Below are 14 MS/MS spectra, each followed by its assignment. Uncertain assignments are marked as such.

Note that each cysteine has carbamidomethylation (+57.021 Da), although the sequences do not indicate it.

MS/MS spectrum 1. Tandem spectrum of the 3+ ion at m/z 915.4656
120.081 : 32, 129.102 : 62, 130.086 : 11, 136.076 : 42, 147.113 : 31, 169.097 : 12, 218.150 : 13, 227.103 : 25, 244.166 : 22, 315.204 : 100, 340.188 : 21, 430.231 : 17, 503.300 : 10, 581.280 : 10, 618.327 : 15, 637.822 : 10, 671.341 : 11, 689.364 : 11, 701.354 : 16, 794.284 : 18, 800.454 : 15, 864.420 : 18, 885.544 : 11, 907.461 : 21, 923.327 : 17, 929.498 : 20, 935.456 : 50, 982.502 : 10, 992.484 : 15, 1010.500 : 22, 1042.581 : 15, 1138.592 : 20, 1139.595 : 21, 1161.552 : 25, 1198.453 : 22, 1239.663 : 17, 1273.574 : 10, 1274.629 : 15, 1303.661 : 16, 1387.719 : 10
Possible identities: unassigned

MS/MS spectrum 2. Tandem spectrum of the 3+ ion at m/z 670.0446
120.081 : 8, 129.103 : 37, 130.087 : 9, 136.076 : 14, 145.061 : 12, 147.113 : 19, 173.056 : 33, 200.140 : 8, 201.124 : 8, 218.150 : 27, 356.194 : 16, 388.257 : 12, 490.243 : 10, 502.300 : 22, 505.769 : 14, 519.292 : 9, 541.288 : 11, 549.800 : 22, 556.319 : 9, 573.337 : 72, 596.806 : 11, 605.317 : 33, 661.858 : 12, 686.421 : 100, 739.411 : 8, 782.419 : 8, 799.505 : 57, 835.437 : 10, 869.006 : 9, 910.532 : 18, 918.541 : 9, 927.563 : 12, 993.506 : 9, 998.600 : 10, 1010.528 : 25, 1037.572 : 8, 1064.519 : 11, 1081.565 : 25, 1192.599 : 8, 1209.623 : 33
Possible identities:
- (+42.01)-EVKRPELDAQIIANGIAK with an M+1 precursor | strong, 95%
- (+42.01)-EVKRPELDAQ(+0.98)IIANGIAK | very weak, 5%
What each peak is under the best match: 129.103: y1-H2O, 130.087: y1-NH3, 147.113: y1, 200.140: y2-H2O, 201.124: y2-NH3, 218.150: y2, 356.194: IANG internal, 388.257: y4, 502.300: y5, 573.337: y6, 686.421: y7, 799.505: y8, 869.006: y16²⁺, 910.532: y9-NH3, 918.541: y17²⁺, 927.563: y9, 998.600: y10

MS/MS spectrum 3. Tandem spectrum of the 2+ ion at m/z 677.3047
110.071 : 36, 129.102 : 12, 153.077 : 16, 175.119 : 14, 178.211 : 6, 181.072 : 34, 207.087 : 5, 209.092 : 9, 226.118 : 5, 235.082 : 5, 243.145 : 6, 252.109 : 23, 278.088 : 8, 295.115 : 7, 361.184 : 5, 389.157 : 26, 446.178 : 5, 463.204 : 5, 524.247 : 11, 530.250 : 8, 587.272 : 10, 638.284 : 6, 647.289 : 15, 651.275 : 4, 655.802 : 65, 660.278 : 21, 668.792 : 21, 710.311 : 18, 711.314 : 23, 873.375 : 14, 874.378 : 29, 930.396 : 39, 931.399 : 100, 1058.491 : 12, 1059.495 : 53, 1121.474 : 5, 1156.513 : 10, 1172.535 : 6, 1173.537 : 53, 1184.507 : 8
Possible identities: none found

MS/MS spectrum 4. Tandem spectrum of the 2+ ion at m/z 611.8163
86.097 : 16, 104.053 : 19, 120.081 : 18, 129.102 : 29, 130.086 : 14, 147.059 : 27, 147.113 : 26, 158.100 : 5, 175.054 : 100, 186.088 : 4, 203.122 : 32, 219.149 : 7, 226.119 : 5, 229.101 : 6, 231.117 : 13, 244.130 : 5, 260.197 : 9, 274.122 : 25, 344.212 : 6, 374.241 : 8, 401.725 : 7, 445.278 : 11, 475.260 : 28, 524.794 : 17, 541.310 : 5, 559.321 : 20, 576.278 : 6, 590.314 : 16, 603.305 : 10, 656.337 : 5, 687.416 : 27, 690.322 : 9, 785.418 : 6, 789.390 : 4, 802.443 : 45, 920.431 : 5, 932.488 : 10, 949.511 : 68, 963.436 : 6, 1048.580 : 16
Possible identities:
- (+42.01)-MVFDKNANIK with an M+1 precursor | strong, 90%
What each peak is: 86.097: imm L/I, 104.053: imm M, 120.081: imm F, 129.102: y1-H2O, 130.086: y1-NH3, 147.113: y1, 186.088: NA internal, 244.130: DK internal, 260.197: y2, 344.212: y6²⁺, 374.241: y3, 401.725: y7²⁺, 445.278: y4, 475.260: y8²⁺, 524.794: y9²⁺, 559.321: y5, 687.416: y6, 785.418: y7-NH3, 802.443: y7, 932.488: y8-NH3, 949.511: y8, 1048.580: y9

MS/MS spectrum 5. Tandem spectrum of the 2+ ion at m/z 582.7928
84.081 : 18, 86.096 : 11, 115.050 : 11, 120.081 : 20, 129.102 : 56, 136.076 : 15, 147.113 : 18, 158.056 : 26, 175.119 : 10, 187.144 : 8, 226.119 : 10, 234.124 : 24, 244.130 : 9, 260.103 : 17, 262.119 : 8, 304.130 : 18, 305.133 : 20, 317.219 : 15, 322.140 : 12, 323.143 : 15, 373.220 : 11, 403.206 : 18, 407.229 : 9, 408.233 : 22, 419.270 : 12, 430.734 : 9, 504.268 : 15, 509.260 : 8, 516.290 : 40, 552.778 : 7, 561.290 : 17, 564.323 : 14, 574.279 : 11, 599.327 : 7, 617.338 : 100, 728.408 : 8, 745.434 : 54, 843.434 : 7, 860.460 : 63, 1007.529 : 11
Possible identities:
- (+42.01)-NFDKTLNNR with an M+1 precursor | strong, 90%
What each peak is: 84.081: imm K-NH3, 86.096: imm L/I, 120.081: imm F, 175.119: y1, 244.130: DK internal, 304.130: b2, 373.220: y6²⁺, 403.206: y3, 430.734: y7²⁺, 504.268: y8²⁺, 516.290: y4, 599.327: y5-H2O, 617.338: y5, 728.408: y6-NH3, 745.434: y6, 843.434: y7-NH3, 860.460: y7, 1007.529: y8

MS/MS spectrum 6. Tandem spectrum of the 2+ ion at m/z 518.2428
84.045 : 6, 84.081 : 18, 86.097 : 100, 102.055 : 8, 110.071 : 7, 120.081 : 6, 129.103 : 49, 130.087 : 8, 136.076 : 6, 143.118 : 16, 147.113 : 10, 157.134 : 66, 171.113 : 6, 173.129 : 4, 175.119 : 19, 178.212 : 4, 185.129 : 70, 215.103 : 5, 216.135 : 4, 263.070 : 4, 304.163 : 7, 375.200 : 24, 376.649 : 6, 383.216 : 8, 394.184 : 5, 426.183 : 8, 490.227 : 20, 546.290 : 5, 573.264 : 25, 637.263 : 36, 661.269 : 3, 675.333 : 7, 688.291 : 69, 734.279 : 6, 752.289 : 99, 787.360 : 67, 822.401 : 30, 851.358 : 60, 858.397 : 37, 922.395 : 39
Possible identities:
- (+42.01)-KLN(+0.98)EEM(+15.99)GR | very strong, 99%
What each peak is: 84.045: imm E-H2O, 84.081: imm K-NH3, 86.097: imm L/I, 102.055: imm E, 143.118: a1, 171.113: b1, 175.119: y1, 376.649: y6²⁺, 573.264: y5-CH4SO, 637.263: y5, 688.291: y6-CH4SO, 734.279: y6-H2O, 752.289: y6

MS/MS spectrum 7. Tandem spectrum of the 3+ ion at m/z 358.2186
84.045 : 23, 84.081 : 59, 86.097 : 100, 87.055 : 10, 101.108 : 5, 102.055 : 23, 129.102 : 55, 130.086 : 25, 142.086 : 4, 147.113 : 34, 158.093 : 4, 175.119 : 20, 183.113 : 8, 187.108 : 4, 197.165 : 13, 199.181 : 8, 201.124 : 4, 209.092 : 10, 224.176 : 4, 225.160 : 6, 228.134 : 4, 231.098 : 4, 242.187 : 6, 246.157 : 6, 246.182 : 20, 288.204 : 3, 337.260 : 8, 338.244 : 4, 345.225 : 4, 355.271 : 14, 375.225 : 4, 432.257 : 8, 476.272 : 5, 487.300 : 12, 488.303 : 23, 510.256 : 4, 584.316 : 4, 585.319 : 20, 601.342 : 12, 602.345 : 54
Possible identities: no peptide assigned

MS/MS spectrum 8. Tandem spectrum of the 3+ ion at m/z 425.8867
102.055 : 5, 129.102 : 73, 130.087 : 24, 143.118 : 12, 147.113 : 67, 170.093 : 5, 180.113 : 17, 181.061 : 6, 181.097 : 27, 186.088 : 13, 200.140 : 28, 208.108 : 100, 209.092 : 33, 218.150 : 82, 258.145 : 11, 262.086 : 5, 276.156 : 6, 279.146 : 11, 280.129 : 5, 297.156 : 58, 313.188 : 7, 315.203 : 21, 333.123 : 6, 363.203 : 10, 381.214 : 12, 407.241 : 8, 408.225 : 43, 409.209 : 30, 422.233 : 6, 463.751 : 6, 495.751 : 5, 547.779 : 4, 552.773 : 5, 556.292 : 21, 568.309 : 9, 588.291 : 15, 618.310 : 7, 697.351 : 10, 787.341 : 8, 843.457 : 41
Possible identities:
- VANM(+15.99)PKDNIEK with an M+1 precursor | very strong, 99%
What each peak is: 102.055: imm E, 129.102: y1-H2O, 130.087: y1-NH3, 143.118: a2, 147.113: y1, 258.145: y2-H2O, 276.156: y2, 333.123: ANM(+15.99) internal, 422.233: y7²⁺, 463.751: y8-CH4SO²⁺, 495.751: y8²⁺, 552.773: y9²⁺, 556.292: y10-CH4SO²⁺, 568.309: PKDNI internal, 588.291: y10²⁺, 618.310: y5, 697.351: PKDNIE internal, 843.457: y7

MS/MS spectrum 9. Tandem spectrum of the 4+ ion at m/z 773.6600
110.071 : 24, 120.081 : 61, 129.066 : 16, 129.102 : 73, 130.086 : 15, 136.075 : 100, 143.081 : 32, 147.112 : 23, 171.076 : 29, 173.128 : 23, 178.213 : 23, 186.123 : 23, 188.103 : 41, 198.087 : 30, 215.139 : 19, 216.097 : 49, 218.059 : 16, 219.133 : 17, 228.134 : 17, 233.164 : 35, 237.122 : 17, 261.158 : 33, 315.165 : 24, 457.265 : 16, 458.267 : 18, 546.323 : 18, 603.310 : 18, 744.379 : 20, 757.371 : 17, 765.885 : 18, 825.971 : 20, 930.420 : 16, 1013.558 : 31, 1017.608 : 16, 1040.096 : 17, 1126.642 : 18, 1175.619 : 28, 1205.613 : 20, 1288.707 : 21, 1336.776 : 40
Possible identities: unassigned

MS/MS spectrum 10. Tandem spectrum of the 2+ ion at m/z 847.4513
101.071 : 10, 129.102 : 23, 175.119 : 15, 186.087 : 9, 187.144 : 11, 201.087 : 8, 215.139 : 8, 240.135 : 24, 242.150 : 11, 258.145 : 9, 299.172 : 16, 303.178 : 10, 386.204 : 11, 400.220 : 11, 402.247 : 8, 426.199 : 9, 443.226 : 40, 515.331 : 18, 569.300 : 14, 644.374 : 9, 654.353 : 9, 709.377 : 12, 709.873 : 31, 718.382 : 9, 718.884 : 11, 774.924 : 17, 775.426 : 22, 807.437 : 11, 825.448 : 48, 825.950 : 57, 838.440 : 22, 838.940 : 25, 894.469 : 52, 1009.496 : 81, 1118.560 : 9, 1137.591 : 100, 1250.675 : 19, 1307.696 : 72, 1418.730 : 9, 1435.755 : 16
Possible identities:
- (+42.01)-TLQGIKDSYELVQR with an M+2 precursor | moderate, 70%
- (+42.01)-TLQ(+0.98)GIKDSYELVQR with an M+1 precursor | very weak, 20%
What each peak is under the best match: 101.071: imm Q, 175.119: y1, 186.087: QG internal, 242.150: LQ internal, 299.172: LQG internal, 303.178: y2, 402.247: y3, 515.331: y4, 569.300: y9²⁺, 644.374: y5, 654.353: y11²⁺, 709.377: y12-H2O²⁺, 709.873: y12-NH3²⁺, 718.382: y12²⁺, 718.884: y12²⁺ M+1, 774.924: y13²⁺, 775.426: y13²⁺ M+1, 807.437: y6, 894.469: y7, 1009.496: y8, 1137.591: y9, 1250.675: y10, 1307.696: y11, 1418.730: y12-NH3, 1435.755: y12

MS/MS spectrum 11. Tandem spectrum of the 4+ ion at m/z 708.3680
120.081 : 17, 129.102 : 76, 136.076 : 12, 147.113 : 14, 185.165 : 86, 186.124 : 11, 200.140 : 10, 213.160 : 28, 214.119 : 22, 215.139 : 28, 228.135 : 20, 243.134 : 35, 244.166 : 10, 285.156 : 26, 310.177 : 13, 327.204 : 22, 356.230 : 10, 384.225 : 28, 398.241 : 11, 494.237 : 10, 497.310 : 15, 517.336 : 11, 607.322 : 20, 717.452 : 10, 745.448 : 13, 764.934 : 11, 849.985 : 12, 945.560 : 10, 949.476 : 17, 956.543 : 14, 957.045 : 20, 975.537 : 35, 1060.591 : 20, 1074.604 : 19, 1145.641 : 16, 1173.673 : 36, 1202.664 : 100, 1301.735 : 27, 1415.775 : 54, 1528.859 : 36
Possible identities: not identified

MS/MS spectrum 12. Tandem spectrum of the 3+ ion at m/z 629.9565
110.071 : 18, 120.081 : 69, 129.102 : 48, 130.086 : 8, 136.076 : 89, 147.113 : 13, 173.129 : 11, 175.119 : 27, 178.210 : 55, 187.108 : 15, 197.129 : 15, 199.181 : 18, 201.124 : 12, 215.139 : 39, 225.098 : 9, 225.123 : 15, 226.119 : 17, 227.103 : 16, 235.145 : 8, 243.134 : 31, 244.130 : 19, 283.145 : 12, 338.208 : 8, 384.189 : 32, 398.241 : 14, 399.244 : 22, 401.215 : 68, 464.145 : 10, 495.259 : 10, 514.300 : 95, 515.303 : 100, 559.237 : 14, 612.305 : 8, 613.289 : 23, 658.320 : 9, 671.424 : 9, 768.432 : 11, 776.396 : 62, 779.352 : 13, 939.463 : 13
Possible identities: no confident match

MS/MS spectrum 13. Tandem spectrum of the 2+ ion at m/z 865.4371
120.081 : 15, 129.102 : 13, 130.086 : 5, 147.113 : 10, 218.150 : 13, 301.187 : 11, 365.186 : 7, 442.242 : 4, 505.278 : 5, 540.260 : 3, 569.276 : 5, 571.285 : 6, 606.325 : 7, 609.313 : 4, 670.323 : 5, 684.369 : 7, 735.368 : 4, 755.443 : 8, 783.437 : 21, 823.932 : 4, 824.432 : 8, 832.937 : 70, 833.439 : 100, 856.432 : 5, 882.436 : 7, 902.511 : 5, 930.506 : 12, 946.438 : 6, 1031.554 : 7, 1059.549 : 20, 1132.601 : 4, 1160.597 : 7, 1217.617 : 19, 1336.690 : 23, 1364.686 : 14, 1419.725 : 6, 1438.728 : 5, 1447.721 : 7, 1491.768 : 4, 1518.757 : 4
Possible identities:
- IGRDELVFETGFM(+15.99)AK with an M+1 precursor | very strong, 99%
What each peak is: 120.081: imm F, 129.102: y1-H2O, 130.086: y1-NH3, 147.113: y1, 218.150: y2, 301.187: y3-CH4SO, 365.186: y3, 442.242: b4, 505.278: y5-CH4SO, 569.276: y5, 571.285: b5, 606.325: y6-CH4SO, 609.313: b11²⁺, 670.323: y6, 684.369: b6, 735.368: y7-CH4SO, 755.443: a7, 783.437: b7, 832.937: precursor-CH4SO²⁺, 833.439: precursor-CH4SO²⁺ M+1, 882.436: y8-CH4SO, 902.511: a8, 930.506: b8, 946.438: y8, 1031.554: a9, 1059.549: b9, 1132.601: a10, 1160.597: b10, 1217.617: b11, 1336.690: a12, 1364.686: b12, 1447.721: b13-CH4SO, 1518.757: b14-CH4SO

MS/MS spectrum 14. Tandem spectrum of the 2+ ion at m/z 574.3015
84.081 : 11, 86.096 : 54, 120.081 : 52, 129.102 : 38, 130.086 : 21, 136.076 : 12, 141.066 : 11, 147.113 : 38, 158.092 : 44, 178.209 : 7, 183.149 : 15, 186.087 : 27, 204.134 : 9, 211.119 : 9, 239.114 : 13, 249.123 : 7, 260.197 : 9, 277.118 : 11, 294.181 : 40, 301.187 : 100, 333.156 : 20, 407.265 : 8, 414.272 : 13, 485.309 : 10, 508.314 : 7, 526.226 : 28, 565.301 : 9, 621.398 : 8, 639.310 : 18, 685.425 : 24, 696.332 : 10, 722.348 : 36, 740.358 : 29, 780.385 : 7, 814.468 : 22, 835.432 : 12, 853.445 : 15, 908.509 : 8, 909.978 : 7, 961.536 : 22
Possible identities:
- NAFESLALPGK with an M+1 precursor | moderate, 70%
- N(+0.98)AFESLALPGK | very weak, 15%
What each peak is under the best match: 84.081: imm K-NH3, 86.096: imm L/I, 120.081: imm F, 129.102: y1-H2O, 130.086: y1-NH3, 147.113: y1, 158.092: a2, 186.087: b2, 204.134: y2, 249.123: FE-CO internal, 277.118: FE internal, 301.187: y3, 333.156: b3, 414.272: y4, 485.309: y5, 565.301: precursor-NH3²⁺, 685.425: y7, 814.468: y8, 961.536: y9

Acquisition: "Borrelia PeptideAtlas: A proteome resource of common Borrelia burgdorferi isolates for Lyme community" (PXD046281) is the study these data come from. organism=Borreliella burgdorferi. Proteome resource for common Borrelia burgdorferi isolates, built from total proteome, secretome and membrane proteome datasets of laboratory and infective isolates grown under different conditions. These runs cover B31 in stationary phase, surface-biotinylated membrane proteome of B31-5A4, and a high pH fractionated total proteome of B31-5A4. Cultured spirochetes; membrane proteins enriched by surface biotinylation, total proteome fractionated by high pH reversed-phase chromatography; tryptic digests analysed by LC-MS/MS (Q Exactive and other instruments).